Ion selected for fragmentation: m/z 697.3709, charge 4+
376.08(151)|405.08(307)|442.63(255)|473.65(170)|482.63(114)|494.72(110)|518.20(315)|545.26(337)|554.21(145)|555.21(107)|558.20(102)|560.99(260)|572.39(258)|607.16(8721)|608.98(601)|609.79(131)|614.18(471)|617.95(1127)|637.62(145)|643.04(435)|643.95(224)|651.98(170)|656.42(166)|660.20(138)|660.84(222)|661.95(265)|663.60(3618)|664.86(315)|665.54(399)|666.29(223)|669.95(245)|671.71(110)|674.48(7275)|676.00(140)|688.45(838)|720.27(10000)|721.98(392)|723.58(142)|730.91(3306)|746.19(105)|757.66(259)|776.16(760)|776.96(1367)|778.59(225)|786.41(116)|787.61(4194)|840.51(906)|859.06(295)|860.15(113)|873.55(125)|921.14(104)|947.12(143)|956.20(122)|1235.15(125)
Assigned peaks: 607.16 = y8^2; 720.27 = y10^2; 776.96 = y11^2; 840.51 = y12^2; 617.95 = b9^2; 730.91 = b11^2; 787.61 = b12^2; 665.54 = b10-H2O^2; 721.98 = b11-H2O^2; 778.59 = b12-H2O^2; 674.48 = b10^2 or b4
Peptide matches:
- [TMT6plex]-NTNDANSC[Carbamidomethyl]QIIIPQN[Deamidated]QVNRK[TMT6plex], 50%
- [TMT6plex]-NTNDANSC[Carbamidomethyl]QIIIPQNQVN[Deamidated]RK[TMT6plex], 20%
- [TMT6plex]-N[Deamidated]TNDANSC[Carbamidomethyl]QIIIPQNQVNRK[TMT6plex], 10%
- [TMT6plex]-NTN[Deamidated]DANSC[Carbamidomethyl]QIIIPQNQVNRK[TMT6plex], 10%
Localization is not certain.

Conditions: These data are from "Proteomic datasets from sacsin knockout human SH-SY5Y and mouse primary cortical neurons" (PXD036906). The sample was sourced from Mus musculus. The peptides result from digestion with trypsin. Method used for fragmentation: CID. MS2 resolution: low (0.5 m/z tolerance).